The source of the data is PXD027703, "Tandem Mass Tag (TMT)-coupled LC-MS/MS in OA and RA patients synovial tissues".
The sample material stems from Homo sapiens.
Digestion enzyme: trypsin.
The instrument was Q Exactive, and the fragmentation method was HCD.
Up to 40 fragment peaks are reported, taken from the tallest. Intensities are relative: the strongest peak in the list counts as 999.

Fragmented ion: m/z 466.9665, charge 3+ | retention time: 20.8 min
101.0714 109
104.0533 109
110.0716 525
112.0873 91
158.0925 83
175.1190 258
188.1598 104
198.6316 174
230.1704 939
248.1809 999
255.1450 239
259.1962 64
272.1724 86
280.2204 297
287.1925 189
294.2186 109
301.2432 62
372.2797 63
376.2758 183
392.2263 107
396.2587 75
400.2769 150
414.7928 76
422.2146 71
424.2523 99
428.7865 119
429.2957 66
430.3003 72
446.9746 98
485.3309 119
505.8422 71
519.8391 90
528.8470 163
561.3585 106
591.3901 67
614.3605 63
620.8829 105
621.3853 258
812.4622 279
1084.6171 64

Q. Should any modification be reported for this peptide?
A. Yes. Modification list: a TMT 6/10/11-plex tag on the N-terminus and a TMT 6/10/11-plex tag on K1.

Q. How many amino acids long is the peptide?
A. The peptide is 9 residues long.

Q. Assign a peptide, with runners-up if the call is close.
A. [TMT6plex]-K[TMT6plex]PTALSAPR, 0.99

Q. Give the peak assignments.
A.
- 112.0873: Imm-R-NH3
- 158.0925: y(1)-NH3
- 175.1190: y(1)
- 230.1704: tag ion
- 255.1450: y(2)-NH3
- 272.1724: y(2)
- 294.2186: b(1) 2+
- 428.7865: b(4) 2+
- 485.3309: b(5) 2+
- 519.8391: b(6)-H2O 2+
- 528.8470: b(6) 2+
- 614.3605: y(6)
- 812.4622: y(8)

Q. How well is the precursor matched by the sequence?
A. Theoretical m/z 466.9660; mass error +1.2 ppm.